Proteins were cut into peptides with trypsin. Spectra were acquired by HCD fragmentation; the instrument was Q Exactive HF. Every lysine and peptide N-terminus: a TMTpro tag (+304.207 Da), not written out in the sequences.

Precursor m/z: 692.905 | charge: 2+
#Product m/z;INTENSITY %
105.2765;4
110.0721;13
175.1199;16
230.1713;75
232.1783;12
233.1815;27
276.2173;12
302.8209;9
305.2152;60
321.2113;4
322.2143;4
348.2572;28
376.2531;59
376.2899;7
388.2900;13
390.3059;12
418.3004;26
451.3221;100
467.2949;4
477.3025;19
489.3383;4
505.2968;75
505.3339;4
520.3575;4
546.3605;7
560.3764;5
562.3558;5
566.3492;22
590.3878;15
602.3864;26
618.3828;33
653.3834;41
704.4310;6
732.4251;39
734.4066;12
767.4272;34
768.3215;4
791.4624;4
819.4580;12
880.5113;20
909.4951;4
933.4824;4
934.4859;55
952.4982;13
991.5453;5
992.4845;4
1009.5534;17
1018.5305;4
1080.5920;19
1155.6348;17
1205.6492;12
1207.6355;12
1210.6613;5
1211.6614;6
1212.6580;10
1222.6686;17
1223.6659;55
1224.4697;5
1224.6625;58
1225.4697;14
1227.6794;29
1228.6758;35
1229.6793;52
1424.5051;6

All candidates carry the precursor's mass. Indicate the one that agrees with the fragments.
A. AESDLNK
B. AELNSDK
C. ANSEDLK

Answer: B, AELNSDK. The b and y ions that match come to 6 for A, 12 for B and 4 for C.

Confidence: almost certain
Peaks accounted for: intact tag = 305.2152, a1 = 348.2572, b1 = 376.2531, y1 = 451.3221, a2 = 477.3025, b2 = 505.2968, y2 = 566.3492, a3 = 590.3878, b3 = 618.3828, y3 = 653.3834, a4 = 704.4310, b4 = 732.4251, y4 = 767.4272, a5 = 791.4624, b5 = 819.4580, y5 = 880.5113, b6 = 934.4859, y6-H2O = 991.5453, y6 = 1009.5534